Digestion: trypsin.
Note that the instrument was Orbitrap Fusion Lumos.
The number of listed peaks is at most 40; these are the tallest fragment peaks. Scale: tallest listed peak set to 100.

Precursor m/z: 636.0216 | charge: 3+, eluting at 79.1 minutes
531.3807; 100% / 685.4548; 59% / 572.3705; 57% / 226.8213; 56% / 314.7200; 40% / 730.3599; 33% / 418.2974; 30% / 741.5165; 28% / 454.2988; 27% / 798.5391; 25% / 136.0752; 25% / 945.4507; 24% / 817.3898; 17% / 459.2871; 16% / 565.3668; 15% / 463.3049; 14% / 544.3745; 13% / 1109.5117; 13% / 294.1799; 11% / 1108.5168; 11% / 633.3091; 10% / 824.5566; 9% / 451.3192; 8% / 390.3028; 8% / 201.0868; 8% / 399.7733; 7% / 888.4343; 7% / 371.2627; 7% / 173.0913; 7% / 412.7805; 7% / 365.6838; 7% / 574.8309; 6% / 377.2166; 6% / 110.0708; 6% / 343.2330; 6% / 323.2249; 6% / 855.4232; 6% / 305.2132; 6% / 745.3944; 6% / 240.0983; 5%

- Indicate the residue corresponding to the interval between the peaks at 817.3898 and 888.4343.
  Here the gap is 71.0445, a match for alanine (A) with its residue mass of 71.0371.

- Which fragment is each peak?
  633.3091 = y5, 730.3599 = y6, 365.6838 = y6^2, 817.3898 = y7, 888.4343 = y8, 945.4507 = y9, 1108.5168 = y10, 459.2871 = b2, 572.3705 = b3, 685.4548 = b4, 798.5391 = b5, 544.3745 = a3, 136.0752 = imm. Y, 305.2132 = intact tag, 1109.5117 = y10 13C

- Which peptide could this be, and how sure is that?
  [TMTpro]-PGIILYGASPSGQWR - 0.99

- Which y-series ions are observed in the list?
  y5, y6, y7, y8, y9 and y10.

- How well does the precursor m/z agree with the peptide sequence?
  theoretical_mz=636.0217; error=-0.2 ppm.

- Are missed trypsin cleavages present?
  There are none.

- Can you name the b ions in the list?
  b2, b3, b4 and b5.